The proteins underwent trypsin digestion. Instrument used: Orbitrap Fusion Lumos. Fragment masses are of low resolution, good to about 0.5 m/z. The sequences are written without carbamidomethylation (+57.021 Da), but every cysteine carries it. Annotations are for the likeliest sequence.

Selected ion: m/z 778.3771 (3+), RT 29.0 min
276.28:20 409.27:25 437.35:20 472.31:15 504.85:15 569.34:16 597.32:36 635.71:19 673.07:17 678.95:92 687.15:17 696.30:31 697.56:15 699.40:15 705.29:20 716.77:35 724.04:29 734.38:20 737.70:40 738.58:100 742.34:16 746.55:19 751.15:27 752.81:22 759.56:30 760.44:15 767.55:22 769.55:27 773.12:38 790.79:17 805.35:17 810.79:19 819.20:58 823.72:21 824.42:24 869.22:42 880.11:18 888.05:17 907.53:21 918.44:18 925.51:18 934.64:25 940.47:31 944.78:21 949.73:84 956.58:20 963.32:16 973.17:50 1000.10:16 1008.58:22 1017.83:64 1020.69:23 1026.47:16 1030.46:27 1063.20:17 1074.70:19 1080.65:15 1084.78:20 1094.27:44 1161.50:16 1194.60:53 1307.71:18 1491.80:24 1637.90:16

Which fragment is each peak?
y2 +EK at 276.28, y8 at 1080.65, y9 +N at 1194.60, y10 +L at 1307.71, y11²⁺ +T at 705.29, y13²⁺ +AT at 790.79, y14 +G at 1637.90, y14²⁺ at 819.20, y15²⁺ +V at 869.22, y17²⁺ +HC at 1017.83, y17³⁺ at 678.95, y18³⁺ +L at 716.77, y19³⁺ +E at 759.56, b4 at 437.35, b5 +C at 597.32, b6 +V at 696.30, b8 +GA at 824.42, b9 +T at 925.51, b10 +T at 1026.47, b17²⁺ at 973.17, b19²⁺ +IE at 1094.27, y12-H2O²⁺ at 746.55, b10-H2O²⁺ at 504.85, b18-H2O²⁺ at 1020.69, a4 at 409.27, a5 at 569.34, y17-H2O²⁺ or b10-H2O at 1008.58

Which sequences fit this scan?
GELHCVGATTLNEYRENIEK
Confidence in the match: 0.99

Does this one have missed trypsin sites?
It contains 1, located after R15.

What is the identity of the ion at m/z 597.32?
mz=597.32; ion=b5; description=the first 5 residues (GELHC), charge 1+